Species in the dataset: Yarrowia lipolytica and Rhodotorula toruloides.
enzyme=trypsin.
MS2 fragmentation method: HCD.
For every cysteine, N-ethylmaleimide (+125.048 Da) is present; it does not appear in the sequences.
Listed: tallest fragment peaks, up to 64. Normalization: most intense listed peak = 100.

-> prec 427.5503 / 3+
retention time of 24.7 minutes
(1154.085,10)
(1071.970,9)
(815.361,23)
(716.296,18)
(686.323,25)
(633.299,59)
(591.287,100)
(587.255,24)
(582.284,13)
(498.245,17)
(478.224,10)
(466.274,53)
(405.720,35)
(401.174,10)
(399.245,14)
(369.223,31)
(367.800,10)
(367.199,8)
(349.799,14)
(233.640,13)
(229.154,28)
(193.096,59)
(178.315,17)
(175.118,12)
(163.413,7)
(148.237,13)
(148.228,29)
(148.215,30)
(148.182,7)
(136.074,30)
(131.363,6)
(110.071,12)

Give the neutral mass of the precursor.
1279.629 Da = 3 × (m/z − 1.00728).

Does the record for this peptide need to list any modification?
No, none.

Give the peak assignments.
m/z 591.287: y9^2+
m/z 466.274: y4
m/z 369.223: y3
m/z 686.323: b5
m/z 587.255: internal WRED
m/z 815.361: b6
m/z 498.245: y8^2+
m/z 582.284: y9-H2O^2+
m/z 233.640: y4^2+
m/z 175.118: y1
m/z 401.174: internal RED

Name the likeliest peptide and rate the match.
VWREDEPPPR (99%)

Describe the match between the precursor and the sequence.
Calculated m/z: 427.5509; error: -1.5 ppm.

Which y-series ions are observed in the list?
y1, y3, y4, y8 and y9.

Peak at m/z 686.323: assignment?
Peak m/z 686.323 -> b5: the first 5 residues (VWRED), charge 1+.